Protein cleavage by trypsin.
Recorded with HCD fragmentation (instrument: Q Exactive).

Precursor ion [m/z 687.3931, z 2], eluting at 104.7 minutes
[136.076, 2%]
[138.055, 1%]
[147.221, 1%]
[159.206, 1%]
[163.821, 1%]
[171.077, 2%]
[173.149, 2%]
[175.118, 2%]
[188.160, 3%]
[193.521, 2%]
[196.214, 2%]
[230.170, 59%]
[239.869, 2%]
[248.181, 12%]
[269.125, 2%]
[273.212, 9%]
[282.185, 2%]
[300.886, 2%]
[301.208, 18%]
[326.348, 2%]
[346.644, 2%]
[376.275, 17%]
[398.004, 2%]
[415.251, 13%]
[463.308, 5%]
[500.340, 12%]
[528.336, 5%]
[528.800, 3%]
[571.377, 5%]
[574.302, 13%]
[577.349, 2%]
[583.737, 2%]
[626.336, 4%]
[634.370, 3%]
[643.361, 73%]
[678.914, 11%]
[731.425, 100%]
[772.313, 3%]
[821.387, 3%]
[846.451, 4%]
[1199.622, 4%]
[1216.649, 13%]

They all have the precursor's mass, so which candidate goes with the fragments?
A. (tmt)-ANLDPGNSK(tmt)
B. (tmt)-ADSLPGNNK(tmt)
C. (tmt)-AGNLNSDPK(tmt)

It's A: (tmt)-ANLDPGNSK(tmt). b and y ions matched to peaks: 10 for A, 2 for B and 2 for C.

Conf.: 0.99
Assigned peaks: 731.425 y5, 643.361 b4, 230.170 whole tag, 301.208 b1, 376.275 y1, 415.251 b2, 500.340 a3, 273.212 a1, 528.336 b3, 463.308 y2, 846.451 y6, 626.336 b4-NH3, 634.370 y4, 577.349 y3, 269.125 int(PGN)